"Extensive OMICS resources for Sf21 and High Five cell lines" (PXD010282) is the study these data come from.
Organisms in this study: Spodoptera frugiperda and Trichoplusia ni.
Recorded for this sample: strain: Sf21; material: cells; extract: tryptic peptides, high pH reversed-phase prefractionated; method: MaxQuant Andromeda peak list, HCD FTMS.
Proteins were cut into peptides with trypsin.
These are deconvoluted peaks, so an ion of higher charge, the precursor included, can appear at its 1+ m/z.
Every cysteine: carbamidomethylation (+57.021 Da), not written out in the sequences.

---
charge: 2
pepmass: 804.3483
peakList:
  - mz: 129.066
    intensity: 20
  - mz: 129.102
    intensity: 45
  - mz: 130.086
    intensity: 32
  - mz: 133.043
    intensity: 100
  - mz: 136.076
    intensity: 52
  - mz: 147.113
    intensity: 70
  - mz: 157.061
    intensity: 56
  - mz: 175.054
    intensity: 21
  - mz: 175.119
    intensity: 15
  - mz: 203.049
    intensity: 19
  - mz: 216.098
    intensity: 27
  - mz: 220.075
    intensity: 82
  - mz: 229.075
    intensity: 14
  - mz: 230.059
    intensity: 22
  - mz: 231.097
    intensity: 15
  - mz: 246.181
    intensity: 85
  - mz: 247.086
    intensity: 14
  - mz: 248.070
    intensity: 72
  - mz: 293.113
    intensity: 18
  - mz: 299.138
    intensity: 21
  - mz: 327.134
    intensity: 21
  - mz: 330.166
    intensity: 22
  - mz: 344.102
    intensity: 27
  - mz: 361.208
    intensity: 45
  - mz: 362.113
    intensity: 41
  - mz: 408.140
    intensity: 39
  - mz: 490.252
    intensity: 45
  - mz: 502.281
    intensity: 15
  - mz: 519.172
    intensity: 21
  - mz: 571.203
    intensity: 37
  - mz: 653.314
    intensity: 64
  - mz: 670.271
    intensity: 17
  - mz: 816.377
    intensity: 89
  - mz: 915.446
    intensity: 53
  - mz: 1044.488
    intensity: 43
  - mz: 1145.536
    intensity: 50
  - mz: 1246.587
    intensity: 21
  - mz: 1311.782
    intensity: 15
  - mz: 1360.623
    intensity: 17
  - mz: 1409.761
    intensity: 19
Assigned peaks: 147.11 = y(1), 246.18 = y(2), 361.21 = y(3), 490.25 = y(4), 653.31 = y(5), 816.38 = y(6), 915.45 = y(7), 1044.49 = y(8), 1145.54 = y(9), 1246.59 = y(10), 1360.62 = y(11), 248.07 = b(2), 362.11 = b(3), 129.10 = y(1)-18, 130.09 = y(1)-17, 230.06 = b(2)-18, 344.10 = b(3)-18, 133.04 = a(1), 220.08 = a(2), 216.10 = internal-NT, 231.10 = internal-TE, 293.11 = internal-YE, 299.14 = internal-YY-28, 327.13 = internal-YY, 330.17 = internal-TEV, 408.14 = internal-YED, 571.20 = internal-YYED, 136.08 = imm. Y
Assignment: CSNTTEVYYEDVK 0.99
Mods: only the fixed ones
Monoisotopic mass: 1606.6821 Da
Mass error: -0.0 ppm
Order not shown by the fragments: C1-S2